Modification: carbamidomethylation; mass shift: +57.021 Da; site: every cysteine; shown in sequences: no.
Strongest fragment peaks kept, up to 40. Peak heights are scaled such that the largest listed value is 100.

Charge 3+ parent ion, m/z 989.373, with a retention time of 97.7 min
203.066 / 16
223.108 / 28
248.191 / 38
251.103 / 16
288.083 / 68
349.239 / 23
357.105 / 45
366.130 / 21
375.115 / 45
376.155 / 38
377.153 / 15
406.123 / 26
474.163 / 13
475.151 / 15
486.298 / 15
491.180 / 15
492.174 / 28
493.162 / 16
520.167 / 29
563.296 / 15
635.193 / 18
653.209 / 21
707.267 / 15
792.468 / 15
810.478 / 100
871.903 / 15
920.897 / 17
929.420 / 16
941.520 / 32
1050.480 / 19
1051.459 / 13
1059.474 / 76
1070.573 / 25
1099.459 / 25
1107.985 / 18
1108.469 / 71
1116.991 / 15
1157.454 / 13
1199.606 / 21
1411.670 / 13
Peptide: DGDSYDPYDFS(+79.97)DT(+79.97)EEEMPQVHTPK(+4.03), 0.85 or DGDSYDPY(+79.97)DFS(+79.97)DTEEEMPQVHTPK(+4.03), 0.10 or DGDSYDPY(+79.97)DFSDT(+79.97)EEEMPQVHTPK(+4.03), 0.05
Mods: phosphorylation on S11, phosphorylation on T13 and a SILAC label on K24
Elemental formula: C120H166[2H]4N28O54P2S
Intensity explained: 63%
Bonds covered: 9 of 23
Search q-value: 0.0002
Measured neutral mass: 2965.097 Da
Peak assignments, assuming the first:
203.066 / 16 (DS internal)
223.108 / 28 (SY-CO internal)
248.191 / 38 (y2)
251.103 / 16 (SY internal)
288.083 / 68 (b3)
349.239 / 23 (y3)
357.105 / 45 (b4-H2O)
366.130 / 21 (DSY internal)
375.115 / 45 (b4)
376.155 / 38 (unassigned)
377.153 / 15 (unassigned)
406.123 / 26 (unassigned)
474.163 / 13 (unassigned)
475.151 / 15 (unassigned)
486.298 / 15 (y4)
491.180 / 15 (DPYD internal)
492.174 / 28 (unassigned)
493.162 / 16 (unassigned)
520.167 / 29 (b5-H2O)
563.296 / 15 (PQVHT internal)
635.193 / 18 (b6-H2O)
653.209 / 21 (b6)
707.267 / 15 (unassigned)
792.468 / 15 (y7-H2O)
810.478 / 100 (y7)
871.903 / 15 (unassigned)
920.897 / 17 (y15-H3PO4^2+)
929.420 / 16 (unassigned)
941.520 / 32 (y8)
1050.480 / 19 (unassigned)
1051.459 / 13 (unassigned)
1059.474 / 76 (unassigned)
1070.573 / 25 (unassigned)
1099.459 / 25 (unassigned)
1107.985 / 18 (unassigned)
1108.469 / 71 (y18-H3PO4^2+)
1116.991 / 15 (unassigned)
1157.454 / 13 (y18^2+)
1199.606 / 21 (y10)
1411.670 / 13 (unassigned)

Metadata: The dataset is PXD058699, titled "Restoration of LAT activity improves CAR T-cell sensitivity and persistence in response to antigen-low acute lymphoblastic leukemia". Sample origin: Homo sapiens. The study asks why CD22BBz CAR T-cells respond poorly to antigen-low leukemia, using SILAC phosphoproteomics. CD22BBz CAR Jurkat cells were co-incubated for 15 minutes with NALM6 cells expressing wild-type or low CD22. Heavy and light CAR-Jurkat cells were mixed per replicate, with label-flip in two of four replicates. Sample conditions: strain: Jurkat (CD22BBz CAR clone) co-incubated with NALM6; material: cells; time: 15 min co-incubation; extract: phosphopeptides (TiO2 and Fe-NTA enrichment); fraction: high pH fraction 6. Peptides were generated by digestion with trypsin. Fragmentation was carried out by HCD, with Q Exactive HF-X as the instrument.